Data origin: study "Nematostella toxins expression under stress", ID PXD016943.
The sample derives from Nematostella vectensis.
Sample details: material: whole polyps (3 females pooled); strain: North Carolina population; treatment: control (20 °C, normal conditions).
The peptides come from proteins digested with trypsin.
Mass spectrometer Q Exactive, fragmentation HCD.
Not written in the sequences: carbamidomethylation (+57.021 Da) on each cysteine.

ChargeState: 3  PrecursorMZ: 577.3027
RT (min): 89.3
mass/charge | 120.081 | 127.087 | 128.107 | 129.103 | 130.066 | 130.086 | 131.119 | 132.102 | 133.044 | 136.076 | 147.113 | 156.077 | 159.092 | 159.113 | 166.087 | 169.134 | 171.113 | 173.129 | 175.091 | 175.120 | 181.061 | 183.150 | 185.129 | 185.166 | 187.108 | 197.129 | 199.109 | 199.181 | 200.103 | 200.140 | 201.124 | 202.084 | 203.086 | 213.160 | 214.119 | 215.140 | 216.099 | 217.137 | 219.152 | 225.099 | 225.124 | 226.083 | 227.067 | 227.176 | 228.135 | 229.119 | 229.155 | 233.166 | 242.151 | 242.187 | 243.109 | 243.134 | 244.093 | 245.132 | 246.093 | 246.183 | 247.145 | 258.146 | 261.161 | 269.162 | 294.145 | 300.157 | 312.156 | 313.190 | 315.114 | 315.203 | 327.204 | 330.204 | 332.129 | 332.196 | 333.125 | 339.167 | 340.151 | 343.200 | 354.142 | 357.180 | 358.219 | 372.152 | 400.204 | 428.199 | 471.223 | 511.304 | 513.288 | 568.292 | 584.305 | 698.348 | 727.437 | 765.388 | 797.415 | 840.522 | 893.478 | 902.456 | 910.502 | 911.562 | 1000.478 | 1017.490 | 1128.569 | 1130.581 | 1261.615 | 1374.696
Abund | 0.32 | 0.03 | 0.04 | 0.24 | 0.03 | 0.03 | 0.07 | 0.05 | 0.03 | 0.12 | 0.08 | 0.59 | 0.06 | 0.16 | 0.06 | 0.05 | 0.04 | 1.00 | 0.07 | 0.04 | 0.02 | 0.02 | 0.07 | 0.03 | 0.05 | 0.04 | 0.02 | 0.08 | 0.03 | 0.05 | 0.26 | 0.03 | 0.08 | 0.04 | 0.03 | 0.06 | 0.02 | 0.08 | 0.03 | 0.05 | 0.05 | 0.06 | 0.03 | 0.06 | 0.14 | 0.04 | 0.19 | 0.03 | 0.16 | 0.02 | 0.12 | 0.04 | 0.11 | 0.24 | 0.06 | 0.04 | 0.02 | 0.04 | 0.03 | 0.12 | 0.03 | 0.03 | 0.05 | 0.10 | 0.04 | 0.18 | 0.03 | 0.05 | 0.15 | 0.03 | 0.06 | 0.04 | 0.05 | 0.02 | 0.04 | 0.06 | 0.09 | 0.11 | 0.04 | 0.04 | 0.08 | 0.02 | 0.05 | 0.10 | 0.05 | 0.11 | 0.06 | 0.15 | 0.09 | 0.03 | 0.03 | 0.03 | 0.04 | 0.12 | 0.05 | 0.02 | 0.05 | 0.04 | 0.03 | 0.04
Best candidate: SLGGSSLKDGSVELMLH (confidence 0.99)
Error: +8.5 ppm
Backbone bonds with an ion: 9 of 16
Taxon: Nematostella vectensis
Measured neutral mass: 1728.886 Da
Specificity: one end was not made by the enzyme
Order taken from the database: S1-L2, G4-L7, D9-G10, S11-E13
Labelled peaks: 156.077: y(1), 173.129: a(2), 201.124: b(2), 202.084: int(GGS), 228.135: int(LGG), 258.146: b(3), 269.162: y(2), 358.219: int(LML), 400.204: y(3), 471.223: b(6)-H2O, 513.288: y(4), 584.305: b(7)-H2O, 765.388: y(15)++, 902.456: b(10), 1000.478: y(9), 1128.569: y(10)